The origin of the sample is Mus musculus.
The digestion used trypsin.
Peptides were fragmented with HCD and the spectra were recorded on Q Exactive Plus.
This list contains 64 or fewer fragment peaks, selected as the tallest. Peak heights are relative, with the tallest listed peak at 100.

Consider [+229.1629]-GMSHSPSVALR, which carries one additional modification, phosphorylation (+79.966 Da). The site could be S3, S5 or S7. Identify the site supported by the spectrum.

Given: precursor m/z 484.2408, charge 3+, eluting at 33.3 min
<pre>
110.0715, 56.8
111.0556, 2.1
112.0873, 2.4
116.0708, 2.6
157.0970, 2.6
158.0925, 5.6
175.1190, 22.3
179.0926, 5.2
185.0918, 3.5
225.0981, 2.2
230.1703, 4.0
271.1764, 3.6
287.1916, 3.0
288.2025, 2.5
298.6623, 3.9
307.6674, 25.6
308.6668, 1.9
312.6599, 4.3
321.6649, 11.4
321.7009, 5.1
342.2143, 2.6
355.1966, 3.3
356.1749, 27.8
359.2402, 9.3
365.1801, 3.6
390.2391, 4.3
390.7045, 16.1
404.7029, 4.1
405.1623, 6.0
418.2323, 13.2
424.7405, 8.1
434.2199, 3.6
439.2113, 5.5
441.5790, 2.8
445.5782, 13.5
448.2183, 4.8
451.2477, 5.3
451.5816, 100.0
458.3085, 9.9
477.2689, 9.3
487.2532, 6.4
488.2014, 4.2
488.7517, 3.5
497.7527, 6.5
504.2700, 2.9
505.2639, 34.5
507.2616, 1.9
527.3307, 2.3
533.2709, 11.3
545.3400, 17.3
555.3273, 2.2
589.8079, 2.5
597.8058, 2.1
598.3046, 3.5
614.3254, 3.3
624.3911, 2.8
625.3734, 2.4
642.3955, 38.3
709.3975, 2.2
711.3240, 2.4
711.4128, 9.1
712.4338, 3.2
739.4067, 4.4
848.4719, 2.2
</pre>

b4^2 at 321.6649 and b3 at 505.2639 will fit S5 but will not fit S3. Agreement with b5^2 at 405.1623, y5 at 545.3400 and y6 at 642.3955 is found for S5 but not for S7. Site: S5. Peptide: [+229.1629]-GMSHS[+79.9663]PSVALR.

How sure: 99%
Peak assignments:
y1 175.1190
y2 288.2025
y3 359.2402
y4 458.3085
y5 545.3400
y6 642.3955
y6^2 321.7009
b1 287.1916
b2 418.2323
b3 505.2639
b4^2 321.6649
b5^2 405.1623
y1-17 158.0925
y2-17 271.1764
y3-17 342.2143
y5-18 527.3307
y7-98 711.4128
y8-98 848.4719
y8-98^2 424.7405
b3-18 487.2532
b4-18^2 312.6599
b5-98^2 356.1749
b6-98^2 404.7029
b7-98^2 448.2183
b7-18^2 488.2014
b8-98^2 497.7527
b9-98^2 533.2709
b10-98^2 589.8079
a2 390.2391
a3 477.2689
prec-98^3 451.5816
int(PS-28) 157.0970
int(PS) 185.0918
int(SH) 225.0981
int(PSVA) 355.1966
imm H 110.0715
imm R-17 112.0873
intact tag 230.1703